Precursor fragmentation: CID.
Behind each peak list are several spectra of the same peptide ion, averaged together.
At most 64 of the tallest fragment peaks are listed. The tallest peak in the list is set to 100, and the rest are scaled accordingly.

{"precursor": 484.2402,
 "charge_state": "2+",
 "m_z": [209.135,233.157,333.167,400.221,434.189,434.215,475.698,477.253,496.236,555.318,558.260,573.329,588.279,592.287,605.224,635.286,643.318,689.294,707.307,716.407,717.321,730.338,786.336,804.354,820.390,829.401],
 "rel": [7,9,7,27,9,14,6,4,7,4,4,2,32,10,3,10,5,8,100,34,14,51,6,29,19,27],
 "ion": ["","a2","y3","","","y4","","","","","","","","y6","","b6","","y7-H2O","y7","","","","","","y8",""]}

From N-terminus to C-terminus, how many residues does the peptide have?
Number of residues: 9.

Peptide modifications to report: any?
No, there is none to report.

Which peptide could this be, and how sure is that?
FIDGTTGEK 0.99

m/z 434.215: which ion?
The ion at m/z 434.215 is y4, corresponding to the last 4 residues (TGEK), charge 1+.